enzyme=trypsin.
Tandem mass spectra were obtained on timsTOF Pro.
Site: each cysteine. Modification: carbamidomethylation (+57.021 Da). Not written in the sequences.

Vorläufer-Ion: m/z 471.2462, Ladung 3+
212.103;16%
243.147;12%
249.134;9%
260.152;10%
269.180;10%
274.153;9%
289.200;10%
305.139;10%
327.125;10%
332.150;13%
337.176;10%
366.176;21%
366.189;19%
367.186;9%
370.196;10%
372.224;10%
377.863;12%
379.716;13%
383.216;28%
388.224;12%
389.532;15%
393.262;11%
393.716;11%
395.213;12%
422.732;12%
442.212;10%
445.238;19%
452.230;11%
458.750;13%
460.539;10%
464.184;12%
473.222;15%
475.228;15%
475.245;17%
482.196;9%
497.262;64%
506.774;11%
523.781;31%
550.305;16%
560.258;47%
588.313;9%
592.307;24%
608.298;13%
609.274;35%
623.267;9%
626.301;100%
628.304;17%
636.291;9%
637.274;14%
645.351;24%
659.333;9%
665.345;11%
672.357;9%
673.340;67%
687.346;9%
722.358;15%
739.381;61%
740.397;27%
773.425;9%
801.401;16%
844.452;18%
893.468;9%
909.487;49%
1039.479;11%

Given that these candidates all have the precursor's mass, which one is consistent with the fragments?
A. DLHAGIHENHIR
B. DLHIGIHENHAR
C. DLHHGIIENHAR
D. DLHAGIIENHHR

DLHHGIIENHAR, choice C. Matches among the b and y ions: 3 for A, 8 for B, 14 for C and 3 for D.

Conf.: near certain, 99%
Matched peaks: 383.216 y(3) +HAR; 497.262 y(4) +N; 249.134 y(4) 2+; 626.301 y(5) +E; 739.381 y(6) +I; 370.196 y(6) 2+; 909.487 y(8) +GI; 523.781 y(9) 2+ +H; 592.307 y(10) 2+ +H; 366.176 b(3) +DLH; 560.258 b(5) +HG; 673.340 b(6) +I; 337.176 b(6) 2+; 393.716 b(7) 2+ +I; 366.189 y(3)-NH3; 608.298 y(5)-H2O; 609.274 y(5)-NH3; 305.139 y(5)-NH3 2+; 722.358 y(6)-NH3; 645.351 a(6)